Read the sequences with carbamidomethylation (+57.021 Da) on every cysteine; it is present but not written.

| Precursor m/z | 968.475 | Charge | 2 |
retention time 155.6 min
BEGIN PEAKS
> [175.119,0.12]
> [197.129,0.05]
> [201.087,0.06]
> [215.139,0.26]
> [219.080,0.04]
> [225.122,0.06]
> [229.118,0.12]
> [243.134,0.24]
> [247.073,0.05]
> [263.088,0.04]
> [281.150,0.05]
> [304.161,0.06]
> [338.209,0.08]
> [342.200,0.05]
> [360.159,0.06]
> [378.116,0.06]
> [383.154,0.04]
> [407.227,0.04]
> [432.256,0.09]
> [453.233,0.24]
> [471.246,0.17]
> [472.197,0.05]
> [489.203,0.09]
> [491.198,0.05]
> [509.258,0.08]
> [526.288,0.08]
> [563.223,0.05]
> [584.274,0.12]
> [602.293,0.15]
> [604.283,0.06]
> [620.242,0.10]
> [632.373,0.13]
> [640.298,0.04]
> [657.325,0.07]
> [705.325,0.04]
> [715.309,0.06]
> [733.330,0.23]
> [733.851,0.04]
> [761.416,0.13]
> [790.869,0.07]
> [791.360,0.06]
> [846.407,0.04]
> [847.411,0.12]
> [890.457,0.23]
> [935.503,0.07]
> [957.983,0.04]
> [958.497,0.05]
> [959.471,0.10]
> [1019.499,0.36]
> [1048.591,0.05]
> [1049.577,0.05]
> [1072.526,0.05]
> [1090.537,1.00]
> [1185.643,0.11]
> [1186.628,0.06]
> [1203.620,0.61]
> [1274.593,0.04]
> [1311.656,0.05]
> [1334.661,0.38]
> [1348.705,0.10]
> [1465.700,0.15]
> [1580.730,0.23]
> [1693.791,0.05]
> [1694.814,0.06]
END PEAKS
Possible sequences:
1. ELLDMMIAEEESLKER, 0.99
Modifications: none
Chemical formula: C81H138N20O30S2
Matched intensity: 76%
Organism: Homo sapiens
Neutral mass: 1934.935 Da
Ions assigned: 175.119 is y1, 201.087 is AE internal, 215.139 is a2, 219.080 is DM-CO internal, 225.122 is b2-H2O, 229.118 is LD internal, 243.134 is b2, 247.073 is DM internal, 263.088 is MM internal, 304.161 is y2, 338.209 is b3-H2O, 342.200 is LLD internal, 360.159 is LDM internal, 378.116 is DMM internal, 432.256 is y3, 453.233 is b4-H2O, 471.246 is b4, 491.198 is LDMM internal, 584.274 is b5-H2O, 632.373 is y5, 715.309 is b6-H2O, 733.330 is b6, 761.416 is y6, 790.869 is y13^2+, 846.407 is b7, 847.411 is y14^2+, 890.457 is y7, 959.471 is prec-H2O^2+, 1019.499 is y8, 1072.526 is y9-H2O, 1090.537 is y9, 1203.620 is y10, 1334.661 is y11, 1465.700 is y12, 1580.730 is y13

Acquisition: This one is from Homo sapiens. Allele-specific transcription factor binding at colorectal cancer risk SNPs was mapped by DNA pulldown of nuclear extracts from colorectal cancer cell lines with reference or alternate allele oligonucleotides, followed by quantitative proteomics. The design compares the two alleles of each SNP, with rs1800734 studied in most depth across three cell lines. Recorded for this sample: strain: LoVo. The proteins underwent trypsin digestion. Precursor fragmentation: HCD.